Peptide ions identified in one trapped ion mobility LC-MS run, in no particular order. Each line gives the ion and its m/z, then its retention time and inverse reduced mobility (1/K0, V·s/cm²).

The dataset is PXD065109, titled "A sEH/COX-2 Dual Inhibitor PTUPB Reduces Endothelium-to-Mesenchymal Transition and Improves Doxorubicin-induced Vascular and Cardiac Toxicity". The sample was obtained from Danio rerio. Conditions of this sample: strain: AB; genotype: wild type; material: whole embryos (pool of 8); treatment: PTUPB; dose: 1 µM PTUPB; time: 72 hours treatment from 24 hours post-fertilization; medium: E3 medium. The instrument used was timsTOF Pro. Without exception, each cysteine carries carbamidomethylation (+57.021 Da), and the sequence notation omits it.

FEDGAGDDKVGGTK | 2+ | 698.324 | 20.3 min | 0.919
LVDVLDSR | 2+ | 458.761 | 33.9 min | 0.783
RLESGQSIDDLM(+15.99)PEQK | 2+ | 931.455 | 59.8 min | 1.090
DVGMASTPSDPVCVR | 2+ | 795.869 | 47.1 min | 0.999
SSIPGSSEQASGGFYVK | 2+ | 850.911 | 51.5 min | 1.028
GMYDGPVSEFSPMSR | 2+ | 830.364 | 59.9 min | 1.013
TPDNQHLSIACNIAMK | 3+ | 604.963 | 64.6 min | 0.778
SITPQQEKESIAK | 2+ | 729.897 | 22.9 min | 0.978
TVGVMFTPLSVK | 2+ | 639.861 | 67.6 min | 0.904
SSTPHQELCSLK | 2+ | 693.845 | 24.4 min | 0.955
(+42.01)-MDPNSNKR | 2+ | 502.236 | 18.4 min | 0.791
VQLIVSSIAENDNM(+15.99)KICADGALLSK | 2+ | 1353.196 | 64.8 min | 1.297
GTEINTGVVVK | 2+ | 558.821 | 29.6 min | 0.842
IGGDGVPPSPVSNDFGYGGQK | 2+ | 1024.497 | 53.8 min | 1.115
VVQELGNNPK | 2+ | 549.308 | 21.9 min | 0.866
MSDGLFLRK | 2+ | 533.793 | 32.4 min | 0.854
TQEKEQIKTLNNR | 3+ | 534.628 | 19.8 min | 0.806
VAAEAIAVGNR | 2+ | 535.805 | 27.1 min | 0.827
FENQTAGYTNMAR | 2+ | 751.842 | 43.6 min | 0.958
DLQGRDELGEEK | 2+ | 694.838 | 23.1 min | 0.931
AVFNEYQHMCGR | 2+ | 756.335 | 63.6 min | 0.980
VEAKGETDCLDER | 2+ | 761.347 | 21.4 min | 0.997
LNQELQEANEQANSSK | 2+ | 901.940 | 24.2 min | 1.048
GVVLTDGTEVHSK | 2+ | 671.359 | 25.6 min | 0.954
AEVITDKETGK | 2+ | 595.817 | 19.5 min | 0.904
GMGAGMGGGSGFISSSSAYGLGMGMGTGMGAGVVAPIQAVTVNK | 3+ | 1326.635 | 67.1 min | 1.165
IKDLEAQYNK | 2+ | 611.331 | 23.3 min | 0.913
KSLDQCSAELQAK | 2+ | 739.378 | 23.2 min | 0.983
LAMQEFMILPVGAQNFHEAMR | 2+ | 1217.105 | 68.3 min | 1.270
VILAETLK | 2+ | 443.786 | 34.5 min | 0.784
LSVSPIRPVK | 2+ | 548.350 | 30.7 min | 0.875
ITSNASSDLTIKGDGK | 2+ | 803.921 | 25.5 min | 1.030
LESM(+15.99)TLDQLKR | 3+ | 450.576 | 28.0 min | 0.738
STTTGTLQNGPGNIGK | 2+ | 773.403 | 26.5 min | 0.982
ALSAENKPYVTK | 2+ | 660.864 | 22.9 min | 0.932
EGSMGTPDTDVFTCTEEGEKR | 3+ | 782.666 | 59.6 min | 0.928
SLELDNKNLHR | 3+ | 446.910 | 24.9 min | 0.722
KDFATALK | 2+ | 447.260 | 25.0 min | 0.770
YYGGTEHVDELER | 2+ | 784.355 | 60.2 min | 0.980
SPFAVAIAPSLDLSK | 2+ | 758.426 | 67.5 min | 0.995
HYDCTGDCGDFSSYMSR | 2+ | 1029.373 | 59.7 min | 1.091
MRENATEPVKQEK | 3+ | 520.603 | 18.0 min | 0.815
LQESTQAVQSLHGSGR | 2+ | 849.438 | 25.0 min | 1.099
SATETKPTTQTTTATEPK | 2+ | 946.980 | 19.6 min | 1.112
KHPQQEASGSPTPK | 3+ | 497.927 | 15.8 min | 0.788
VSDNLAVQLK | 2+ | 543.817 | 53.8 min | 0.866
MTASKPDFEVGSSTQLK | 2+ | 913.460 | 62.6 min | 1.090
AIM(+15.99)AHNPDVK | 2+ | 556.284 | 19.5 min | 0.849
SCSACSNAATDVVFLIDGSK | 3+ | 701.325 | 66.5 min | 0.912
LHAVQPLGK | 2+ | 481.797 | 24.5 min | 0.801
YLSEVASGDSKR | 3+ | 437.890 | 22.0 min | 0.761
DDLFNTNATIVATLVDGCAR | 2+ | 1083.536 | 67.4 min | 1.185
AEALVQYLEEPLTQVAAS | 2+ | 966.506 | 65.3 min | 1.124
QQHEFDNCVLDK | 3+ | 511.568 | 27.5 min | 0.755
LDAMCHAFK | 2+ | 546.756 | 27.6 min | 0.866
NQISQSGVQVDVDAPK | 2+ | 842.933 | 43.8 min | 1.019
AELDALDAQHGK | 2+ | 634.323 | 25.9 min | 0.909
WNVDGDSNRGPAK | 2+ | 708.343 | 23.2 min | 0.946
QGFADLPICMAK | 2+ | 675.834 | 66.5 min | 0.944
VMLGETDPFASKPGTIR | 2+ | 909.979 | 67.9 min | 1.112
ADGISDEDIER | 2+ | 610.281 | 25.9 min | 0.875
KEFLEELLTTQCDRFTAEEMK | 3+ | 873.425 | 68.5 min | 0.937
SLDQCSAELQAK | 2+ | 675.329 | 25.8 min | 0.942
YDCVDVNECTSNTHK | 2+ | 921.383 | 23.0 min | 1.049
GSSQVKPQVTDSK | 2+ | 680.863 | 18.6 min | 0.942
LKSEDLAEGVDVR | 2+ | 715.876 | 62.3 min | 0.965
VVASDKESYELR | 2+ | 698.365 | 24.6 min | 0.992